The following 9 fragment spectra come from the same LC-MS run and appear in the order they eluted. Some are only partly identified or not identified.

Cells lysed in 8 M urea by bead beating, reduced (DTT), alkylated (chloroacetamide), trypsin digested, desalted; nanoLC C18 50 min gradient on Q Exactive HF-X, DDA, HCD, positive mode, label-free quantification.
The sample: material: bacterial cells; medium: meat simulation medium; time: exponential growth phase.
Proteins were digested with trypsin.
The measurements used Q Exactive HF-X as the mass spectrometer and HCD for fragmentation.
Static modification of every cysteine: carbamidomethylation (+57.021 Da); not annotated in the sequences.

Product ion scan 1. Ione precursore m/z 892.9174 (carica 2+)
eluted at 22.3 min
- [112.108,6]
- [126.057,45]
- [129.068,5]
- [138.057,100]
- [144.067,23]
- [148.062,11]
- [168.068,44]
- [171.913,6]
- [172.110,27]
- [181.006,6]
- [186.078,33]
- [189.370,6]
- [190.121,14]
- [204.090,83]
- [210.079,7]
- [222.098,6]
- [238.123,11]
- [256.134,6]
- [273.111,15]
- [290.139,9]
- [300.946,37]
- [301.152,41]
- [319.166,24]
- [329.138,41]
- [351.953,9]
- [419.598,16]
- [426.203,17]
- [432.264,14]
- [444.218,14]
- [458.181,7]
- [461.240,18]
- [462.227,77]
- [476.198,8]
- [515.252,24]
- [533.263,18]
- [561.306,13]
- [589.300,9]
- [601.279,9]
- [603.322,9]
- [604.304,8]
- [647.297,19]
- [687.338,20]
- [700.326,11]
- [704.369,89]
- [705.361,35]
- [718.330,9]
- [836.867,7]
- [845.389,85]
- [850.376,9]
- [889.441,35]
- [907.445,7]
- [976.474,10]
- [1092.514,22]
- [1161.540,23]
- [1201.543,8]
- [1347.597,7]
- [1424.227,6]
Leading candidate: no peptide assigned

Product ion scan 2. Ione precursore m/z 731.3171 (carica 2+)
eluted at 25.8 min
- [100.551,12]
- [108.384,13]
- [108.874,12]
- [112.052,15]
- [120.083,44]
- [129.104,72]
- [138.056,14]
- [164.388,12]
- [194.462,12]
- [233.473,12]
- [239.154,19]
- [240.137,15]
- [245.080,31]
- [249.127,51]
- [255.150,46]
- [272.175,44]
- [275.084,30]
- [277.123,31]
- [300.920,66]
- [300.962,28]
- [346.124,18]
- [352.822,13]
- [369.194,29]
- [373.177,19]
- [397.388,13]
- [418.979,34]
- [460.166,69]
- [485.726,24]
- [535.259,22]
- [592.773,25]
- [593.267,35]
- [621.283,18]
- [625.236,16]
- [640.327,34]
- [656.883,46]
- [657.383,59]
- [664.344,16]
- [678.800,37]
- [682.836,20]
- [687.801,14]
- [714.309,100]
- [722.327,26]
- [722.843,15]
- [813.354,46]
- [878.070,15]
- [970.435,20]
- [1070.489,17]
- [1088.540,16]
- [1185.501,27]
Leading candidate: unknown

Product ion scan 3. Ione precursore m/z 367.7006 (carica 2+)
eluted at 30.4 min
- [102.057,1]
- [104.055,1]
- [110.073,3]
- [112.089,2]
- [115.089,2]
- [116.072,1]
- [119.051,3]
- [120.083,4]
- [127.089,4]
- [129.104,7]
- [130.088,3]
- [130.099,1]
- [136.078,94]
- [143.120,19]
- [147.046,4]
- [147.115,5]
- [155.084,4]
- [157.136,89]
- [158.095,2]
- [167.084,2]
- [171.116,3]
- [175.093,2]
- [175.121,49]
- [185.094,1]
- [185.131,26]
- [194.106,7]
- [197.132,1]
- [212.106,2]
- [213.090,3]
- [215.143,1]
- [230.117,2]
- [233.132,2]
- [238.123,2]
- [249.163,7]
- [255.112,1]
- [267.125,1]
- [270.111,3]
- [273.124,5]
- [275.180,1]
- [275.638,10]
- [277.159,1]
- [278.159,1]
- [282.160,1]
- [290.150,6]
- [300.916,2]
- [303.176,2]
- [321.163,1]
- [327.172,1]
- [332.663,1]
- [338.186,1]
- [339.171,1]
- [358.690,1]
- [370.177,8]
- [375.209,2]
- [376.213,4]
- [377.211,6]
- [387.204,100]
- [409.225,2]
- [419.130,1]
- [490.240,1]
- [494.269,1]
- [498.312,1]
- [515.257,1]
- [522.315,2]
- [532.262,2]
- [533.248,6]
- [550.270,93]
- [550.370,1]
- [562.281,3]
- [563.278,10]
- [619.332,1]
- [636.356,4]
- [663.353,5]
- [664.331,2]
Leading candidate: unidentified

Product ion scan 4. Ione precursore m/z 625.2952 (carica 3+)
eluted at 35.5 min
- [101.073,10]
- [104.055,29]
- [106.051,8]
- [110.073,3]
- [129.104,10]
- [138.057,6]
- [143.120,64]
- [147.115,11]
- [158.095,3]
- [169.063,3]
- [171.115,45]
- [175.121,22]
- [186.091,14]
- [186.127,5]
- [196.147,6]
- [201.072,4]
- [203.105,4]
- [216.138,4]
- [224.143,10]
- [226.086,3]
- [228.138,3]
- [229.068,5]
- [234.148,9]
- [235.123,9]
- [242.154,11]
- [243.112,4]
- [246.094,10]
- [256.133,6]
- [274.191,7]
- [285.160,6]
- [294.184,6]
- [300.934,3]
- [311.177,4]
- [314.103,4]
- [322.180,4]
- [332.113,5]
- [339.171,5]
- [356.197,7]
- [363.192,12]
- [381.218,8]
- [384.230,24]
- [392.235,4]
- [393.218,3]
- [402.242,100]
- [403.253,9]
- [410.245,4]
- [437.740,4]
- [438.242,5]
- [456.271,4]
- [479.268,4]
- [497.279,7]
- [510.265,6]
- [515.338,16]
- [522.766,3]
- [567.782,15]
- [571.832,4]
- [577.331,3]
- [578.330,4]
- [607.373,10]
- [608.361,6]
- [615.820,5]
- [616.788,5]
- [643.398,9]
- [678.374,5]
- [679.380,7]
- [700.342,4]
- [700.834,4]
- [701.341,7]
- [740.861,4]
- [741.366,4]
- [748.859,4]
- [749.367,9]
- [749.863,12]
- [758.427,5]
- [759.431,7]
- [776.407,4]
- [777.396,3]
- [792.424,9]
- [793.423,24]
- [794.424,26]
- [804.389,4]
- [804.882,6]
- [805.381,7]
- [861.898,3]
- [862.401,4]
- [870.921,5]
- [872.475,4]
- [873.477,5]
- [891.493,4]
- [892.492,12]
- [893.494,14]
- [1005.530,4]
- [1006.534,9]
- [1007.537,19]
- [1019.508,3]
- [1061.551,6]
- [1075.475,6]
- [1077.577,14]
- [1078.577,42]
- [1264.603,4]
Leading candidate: none found

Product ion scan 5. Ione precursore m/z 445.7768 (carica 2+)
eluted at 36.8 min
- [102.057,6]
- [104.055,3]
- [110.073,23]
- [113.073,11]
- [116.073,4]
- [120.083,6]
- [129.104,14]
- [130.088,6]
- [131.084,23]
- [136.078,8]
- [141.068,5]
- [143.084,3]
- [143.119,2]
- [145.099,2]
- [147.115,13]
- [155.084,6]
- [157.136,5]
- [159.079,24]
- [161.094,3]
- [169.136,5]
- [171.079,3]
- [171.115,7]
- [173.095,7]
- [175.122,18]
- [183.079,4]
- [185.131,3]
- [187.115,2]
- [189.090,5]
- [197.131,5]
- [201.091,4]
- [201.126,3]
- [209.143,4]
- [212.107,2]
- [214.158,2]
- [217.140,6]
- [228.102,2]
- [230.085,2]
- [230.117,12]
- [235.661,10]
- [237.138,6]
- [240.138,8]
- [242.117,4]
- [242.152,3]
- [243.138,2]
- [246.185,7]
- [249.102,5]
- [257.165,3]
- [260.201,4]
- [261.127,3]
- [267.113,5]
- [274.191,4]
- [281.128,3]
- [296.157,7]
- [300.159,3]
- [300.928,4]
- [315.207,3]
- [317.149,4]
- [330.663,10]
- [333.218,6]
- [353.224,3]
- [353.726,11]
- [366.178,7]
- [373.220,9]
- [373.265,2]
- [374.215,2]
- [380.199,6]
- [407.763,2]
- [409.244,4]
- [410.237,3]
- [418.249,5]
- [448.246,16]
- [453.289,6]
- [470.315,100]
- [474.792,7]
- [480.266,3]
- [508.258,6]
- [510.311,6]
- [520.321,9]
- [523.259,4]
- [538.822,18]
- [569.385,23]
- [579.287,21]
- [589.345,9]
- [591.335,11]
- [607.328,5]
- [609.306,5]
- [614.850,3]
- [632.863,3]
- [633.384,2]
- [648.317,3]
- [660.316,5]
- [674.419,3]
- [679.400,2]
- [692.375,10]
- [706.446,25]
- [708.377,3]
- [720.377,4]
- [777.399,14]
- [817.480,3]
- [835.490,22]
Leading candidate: unidentified

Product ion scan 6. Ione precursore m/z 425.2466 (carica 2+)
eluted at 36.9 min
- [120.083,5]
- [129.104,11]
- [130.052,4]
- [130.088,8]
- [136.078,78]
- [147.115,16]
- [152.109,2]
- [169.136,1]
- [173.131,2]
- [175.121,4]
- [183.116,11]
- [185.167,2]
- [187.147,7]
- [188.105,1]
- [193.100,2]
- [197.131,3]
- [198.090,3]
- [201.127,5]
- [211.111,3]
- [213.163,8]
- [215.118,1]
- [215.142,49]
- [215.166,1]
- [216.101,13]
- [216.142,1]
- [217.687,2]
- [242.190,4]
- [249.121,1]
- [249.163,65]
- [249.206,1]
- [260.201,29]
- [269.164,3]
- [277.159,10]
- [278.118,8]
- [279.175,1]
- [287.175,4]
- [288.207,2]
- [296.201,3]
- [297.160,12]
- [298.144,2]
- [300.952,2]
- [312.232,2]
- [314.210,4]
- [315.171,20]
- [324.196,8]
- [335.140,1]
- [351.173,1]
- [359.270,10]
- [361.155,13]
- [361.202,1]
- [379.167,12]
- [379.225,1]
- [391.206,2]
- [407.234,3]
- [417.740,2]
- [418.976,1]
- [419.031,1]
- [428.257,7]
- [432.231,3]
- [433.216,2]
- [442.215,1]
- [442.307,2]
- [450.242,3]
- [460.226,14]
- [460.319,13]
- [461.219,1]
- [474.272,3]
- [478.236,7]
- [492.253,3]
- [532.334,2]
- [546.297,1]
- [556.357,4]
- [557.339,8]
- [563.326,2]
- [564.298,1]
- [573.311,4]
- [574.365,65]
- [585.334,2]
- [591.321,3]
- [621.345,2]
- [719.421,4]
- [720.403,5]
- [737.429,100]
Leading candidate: none found

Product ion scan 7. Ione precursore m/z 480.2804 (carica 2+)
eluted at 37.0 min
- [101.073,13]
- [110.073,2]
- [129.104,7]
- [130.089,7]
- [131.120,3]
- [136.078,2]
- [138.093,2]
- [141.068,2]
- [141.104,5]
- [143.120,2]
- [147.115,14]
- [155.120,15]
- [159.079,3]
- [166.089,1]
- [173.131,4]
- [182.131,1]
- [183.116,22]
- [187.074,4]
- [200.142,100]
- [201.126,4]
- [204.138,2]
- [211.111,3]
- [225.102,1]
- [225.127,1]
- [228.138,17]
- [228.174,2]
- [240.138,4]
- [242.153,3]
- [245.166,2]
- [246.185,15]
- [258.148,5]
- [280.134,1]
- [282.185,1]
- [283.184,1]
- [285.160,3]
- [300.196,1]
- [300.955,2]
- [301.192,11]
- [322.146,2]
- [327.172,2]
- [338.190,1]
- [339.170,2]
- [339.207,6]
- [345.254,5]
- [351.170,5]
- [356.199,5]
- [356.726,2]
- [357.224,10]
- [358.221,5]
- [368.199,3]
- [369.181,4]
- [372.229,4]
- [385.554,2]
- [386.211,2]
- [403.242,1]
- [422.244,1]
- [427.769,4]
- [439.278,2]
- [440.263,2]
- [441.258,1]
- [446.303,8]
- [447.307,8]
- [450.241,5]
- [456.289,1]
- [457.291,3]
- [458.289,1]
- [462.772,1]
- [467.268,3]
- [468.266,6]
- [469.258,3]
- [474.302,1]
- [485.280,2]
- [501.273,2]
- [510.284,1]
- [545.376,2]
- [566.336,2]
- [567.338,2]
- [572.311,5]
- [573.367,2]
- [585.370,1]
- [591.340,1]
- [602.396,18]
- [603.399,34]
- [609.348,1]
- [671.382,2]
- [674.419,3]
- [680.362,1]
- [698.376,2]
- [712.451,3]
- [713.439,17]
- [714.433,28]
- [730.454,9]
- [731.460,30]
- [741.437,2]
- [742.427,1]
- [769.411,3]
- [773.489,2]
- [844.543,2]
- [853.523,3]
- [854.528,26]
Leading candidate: GEVTVVEVK
How sure: good, 85%
Close rivals: -
Monoisotopic mass: 958.5335 Da
Explained peaks:
129.104 → y1-H2O+
130.089 → y1-NH3+
147.115 → y1+
159.079 → a2+
187.074 → b2+
228.174 → y2-H2O+
246.185 → y2+
258.148 → a3+
369.181 → b4-H2O+
456.289 → y4-H2O+
474.302 → y4+
573.367 → y5+
674.419 → y6+
773.489 → y7+
Likely co-fragmented peptide: FAHAASLAVAEAPGK/3 at m/z 480.60, with y2+ 204.138, y3+ 301.192, y4+ 372.229, y5+ 501.273, y6+ 572.311, y7+ 671.382, b7+ 698.376, b8+ 769.411

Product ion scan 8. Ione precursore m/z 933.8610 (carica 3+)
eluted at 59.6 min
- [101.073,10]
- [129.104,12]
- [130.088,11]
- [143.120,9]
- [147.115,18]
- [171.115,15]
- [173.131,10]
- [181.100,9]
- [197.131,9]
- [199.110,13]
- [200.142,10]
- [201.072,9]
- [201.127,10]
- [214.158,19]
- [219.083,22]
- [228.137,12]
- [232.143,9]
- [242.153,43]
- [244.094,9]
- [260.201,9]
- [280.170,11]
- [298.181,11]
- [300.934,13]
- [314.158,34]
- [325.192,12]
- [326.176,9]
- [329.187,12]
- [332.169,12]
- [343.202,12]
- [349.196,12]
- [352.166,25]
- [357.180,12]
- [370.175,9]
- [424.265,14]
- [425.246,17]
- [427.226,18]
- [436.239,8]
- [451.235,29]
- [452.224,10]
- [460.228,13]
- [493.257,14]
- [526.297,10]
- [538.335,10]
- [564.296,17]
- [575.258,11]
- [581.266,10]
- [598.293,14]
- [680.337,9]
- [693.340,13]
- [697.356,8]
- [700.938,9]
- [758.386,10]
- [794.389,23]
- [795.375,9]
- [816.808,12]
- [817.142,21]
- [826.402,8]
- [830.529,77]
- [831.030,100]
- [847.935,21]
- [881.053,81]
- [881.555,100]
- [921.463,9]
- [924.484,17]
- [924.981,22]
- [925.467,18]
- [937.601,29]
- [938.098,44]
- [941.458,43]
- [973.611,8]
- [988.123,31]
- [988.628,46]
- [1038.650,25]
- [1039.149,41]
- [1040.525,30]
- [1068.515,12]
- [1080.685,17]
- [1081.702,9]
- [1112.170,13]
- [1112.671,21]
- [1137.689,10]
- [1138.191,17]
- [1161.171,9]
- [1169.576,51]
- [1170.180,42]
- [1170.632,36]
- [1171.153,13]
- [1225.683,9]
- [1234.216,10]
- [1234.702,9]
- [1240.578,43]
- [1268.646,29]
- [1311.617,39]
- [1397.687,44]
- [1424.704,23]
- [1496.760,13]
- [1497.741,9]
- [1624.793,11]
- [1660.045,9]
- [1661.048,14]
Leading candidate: unidentified

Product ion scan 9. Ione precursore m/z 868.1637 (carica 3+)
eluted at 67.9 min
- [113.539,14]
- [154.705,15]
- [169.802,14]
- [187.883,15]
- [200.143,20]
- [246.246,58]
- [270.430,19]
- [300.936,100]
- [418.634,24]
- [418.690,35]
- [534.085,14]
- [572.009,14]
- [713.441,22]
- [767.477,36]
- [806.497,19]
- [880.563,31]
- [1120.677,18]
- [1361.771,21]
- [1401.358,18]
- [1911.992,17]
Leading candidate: no peptide assigned